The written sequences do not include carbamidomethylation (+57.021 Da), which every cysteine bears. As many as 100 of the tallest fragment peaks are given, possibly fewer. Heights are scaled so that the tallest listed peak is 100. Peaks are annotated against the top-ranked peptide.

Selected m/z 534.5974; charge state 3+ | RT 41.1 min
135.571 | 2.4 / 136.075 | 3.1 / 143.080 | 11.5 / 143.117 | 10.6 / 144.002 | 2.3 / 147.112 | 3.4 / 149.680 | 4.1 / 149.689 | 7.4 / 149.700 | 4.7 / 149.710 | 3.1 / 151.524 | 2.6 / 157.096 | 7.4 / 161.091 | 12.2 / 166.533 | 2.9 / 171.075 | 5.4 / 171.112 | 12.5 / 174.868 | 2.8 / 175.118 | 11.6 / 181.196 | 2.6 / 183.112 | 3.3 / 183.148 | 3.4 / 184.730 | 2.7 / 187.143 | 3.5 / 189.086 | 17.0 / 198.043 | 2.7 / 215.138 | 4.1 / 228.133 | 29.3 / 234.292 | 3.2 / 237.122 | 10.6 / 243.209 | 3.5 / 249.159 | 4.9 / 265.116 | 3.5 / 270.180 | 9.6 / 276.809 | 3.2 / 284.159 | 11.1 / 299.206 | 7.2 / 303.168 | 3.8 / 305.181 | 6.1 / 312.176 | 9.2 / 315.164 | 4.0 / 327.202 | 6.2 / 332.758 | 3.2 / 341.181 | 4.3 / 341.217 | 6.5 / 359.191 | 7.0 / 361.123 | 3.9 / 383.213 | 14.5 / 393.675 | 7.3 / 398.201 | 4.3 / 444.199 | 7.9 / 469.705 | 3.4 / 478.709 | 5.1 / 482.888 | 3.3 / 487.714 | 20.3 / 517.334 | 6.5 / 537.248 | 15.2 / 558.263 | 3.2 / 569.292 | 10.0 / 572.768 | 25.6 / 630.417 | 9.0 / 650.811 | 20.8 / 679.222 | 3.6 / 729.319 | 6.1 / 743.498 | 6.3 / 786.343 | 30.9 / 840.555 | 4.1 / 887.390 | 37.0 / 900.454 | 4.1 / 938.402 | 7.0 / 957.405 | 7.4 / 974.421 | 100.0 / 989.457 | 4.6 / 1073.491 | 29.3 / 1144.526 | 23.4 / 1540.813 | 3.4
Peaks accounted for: internal IG-CO 143.12 | internal GV 157.10 | a2 161.09 | b2-H2O 171.08 | internal IG 171.11 | y1 175.12 | internal TI-CO 187.14 | b2 189.09 | internal TI 215.14 | internal GVA 228.13 | internal IGV 270.18 | b3-H2O 284.16 | y2 312.18 | internal GVAV 327.20 | b4-H2O 341.18 | internal IGVA 341.22 | b4 359.19 | y3 383.21 | y6(2+) 393.68 | y7(2+) 444.20 | y8-H2O(2+) 478.71 | y8(2+) 487.71 | y9(2+) 537.25 | y4 569.29 | y10(2+) 572.77 | y12(2+) 650.81 | y5 729.32 | y6 786.34 | y7 887.39 | y8 974.42 | y9 1073.49 | y10 1144.53
Candidate peptides: {"STIGVAVSTGCWAHR": 0.99}
Chemical formula: C68H108N22O21S
Precursor error: -4.8 ppm
Bond coverage: 13 of 14
Measured neutral mass: 1600.770 Da
Order taken from the database: S1-T2

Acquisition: Protease for the digest: trypsin. Acquired on Orbitrap Fusion Lumos with HCD.